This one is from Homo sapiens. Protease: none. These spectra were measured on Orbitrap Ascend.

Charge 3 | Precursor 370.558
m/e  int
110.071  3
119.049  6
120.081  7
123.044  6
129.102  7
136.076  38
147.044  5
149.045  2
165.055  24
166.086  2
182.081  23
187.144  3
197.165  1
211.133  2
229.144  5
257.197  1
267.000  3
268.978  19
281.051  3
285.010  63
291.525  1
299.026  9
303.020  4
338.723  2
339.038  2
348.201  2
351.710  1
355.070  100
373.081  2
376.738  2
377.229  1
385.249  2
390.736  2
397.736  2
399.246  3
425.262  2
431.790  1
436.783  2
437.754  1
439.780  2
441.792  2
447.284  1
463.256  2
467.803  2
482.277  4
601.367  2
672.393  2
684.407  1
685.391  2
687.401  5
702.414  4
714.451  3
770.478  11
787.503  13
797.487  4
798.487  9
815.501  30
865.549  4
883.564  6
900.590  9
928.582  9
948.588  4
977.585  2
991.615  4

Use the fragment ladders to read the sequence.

The precursor ion (m/z 370.558, charge 3+) has a neutral mass of 1108.652 Da.

b-ion ladder, read starting at the N-terminus, from a single proton (1.007):
b2 257.197: +256.190 = a mass that would fit K + K
b 601.367: +344.170 = residues not identified by this step
b 702.414: +101.047 = T
b 815.501: +113.087 = L/I
b 928.582: +113.081 = L/I
Remaining mass between the last b ion and MH+ - H2O: 163.07 = Y

That gives [256.190 Da][344.170 Da]TLLY; these steps do not settle the rest. Read L as L or I.

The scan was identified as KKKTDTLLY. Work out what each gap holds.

256.190 = KK (calculated 256.190)
344.170 = KTD (calculated 344.170)
The peptide's calculated mass is 1108.649 Da.

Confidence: near certain
Explained peaks: b2^2 = 129.102 | immonium Y = 136.076 | y1 = 182.081 | b2 = 257.197 | b6^2 = 351.710 | b7-H2O^2 = 399.246 | y8-H2O^2 = 482.277 | b5 = 601.367 | b6-H2O = 684.407 | b6-NH3 = 685.391 | b6 = 702.414 | a7 = 787.503 | b7-H2O = 797.487 | b7 = 815.501 | a8 = 900.590 | b8 = 928.582